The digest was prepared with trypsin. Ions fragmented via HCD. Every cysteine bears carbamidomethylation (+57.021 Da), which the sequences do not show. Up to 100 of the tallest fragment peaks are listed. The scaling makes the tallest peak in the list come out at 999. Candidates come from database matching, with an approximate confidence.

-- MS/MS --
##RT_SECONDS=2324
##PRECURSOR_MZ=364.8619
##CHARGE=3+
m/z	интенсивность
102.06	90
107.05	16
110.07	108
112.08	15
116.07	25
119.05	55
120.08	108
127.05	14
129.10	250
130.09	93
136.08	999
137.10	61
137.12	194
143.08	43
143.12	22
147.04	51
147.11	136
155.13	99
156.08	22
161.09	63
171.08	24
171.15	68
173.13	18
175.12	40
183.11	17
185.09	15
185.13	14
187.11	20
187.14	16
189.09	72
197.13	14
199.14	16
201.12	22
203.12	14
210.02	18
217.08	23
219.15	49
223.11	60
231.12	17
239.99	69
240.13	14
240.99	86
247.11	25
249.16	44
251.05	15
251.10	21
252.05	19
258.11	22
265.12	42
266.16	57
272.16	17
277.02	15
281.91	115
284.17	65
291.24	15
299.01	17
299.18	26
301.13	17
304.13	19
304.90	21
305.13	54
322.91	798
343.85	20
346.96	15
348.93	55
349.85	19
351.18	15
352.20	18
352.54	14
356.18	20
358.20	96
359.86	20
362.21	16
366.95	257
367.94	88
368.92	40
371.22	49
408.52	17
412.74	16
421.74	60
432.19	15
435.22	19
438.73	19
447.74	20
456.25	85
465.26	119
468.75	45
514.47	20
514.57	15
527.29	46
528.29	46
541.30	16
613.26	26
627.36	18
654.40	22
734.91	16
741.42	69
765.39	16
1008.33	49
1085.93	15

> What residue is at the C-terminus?
K = lysine.

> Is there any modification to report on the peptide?
No, none to report.

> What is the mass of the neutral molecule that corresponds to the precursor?
The neutral mass is 1091.564 Da, from (m/z − 1.00728) × 3.

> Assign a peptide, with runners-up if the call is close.
1. YSTSLEKHK, 0.99

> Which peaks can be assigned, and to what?
136.08 → immonium Y
129.10 → y1-H2O
147.11 → y1
465.26 → y8++
110.07 → immonium H
130.09 → y1-NH3
102.06 → immonium E
456.25 → y8-H2O++
741.42 → y6
284.17 → y2
223.11 → a2
421.74 → y7++
266.16 → y2-H2O
371.22 → y6++
654.40 → y5
251.10 → b2
412.74 → y7-H2O++
541.30 → y4
362.21 → y6-H2O++

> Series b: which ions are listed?
b2.

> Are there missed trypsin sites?
Total missed: 1 (after K7).